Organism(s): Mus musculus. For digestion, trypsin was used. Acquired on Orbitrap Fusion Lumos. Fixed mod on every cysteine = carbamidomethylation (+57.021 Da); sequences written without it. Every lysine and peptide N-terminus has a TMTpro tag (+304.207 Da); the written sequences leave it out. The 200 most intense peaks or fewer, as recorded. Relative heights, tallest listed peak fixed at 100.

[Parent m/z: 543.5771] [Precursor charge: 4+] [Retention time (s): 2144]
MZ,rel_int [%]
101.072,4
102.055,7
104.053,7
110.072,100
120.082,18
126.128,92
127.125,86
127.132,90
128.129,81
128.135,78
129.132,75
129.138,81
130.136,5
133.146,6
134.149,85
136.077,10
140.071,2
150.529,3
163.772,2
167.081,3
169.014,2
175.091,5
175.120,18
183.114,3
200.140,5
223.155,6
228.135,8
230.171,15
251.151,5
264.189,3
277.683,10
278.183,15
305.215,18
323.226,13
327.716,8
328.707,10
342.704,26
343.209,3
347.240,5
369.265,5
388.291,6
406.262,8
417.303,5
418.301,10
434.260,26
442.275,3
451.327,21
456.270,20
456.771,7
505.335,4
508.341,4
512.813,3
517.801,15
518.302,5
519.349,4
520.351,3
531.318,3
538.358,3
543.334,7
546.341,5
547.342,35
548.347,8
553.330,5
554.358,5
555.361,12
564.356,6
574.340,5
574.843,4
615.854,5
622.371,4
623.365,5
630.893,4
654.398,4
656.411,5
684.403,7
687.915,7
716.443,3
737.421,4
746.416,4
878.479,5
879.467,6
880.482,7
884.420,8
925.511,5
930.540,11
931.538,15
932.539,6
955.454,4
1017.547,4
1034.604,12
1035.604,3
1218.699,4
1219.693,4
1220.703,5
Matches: {"ELHINLIPSKQDR": 0.99}
PTMs: only the fixed ones
Molecular formula: C84[13C]14H165N23[15N]4O27
Calculated mass: 2170.2719 Da
Intensity explained: 75%
Cleavages seen: 8 of 12
From protein: Heat shock protein HSP 90-alpha (Hsp90aa1, P07901)
Residues: 75-87
Protein's organism: Mus musculus
Residues whose order the peaks leave open: P8-D12
Identified fragments: {"110.072": "H immonium", "126.128": "reporter", "127.132": "reporter", "127.125": "reporter", "134.149": "reporter", "129.138": "reporter", "128.129": "reporter", "128.135": "reporter", "129.132": "reporter", "547.342": "b2", "342.704": "b3 2+", "434.260": "b1", "456.270": "b5 2+", "305.215": "tag ion", "175.120": "y1", "517.801": "y6 2+", "1034.604": "y6", "228.135": "int(IN)", "548.347": "b2 M+1", "406.262": "a1", "684.403": "b3", "456.771": "b5 2+ M+1", "687.915": "y9 2+", "102.055": "E immonium", "133.146": "reporter", "223.155": "int(LH-CO)", "656.411": "a3", "251.151": "int(LH)", "574.340": "y7 2+", "130.136": "reporter", "518.302": "y6 2+ M+1", "200.140": "int(IN-CO)", "622.371": "y8-NH3 2+", "519.349": "a2", "630.893": "y8 2+", "101.072": "Q immonium", "574.843": "y7 2+ M+1", "512.813": "b6 2+", "1035.604": "y6 M+1", "343.209": "b3 2+ M+1", "520.351": "a2 M+1"}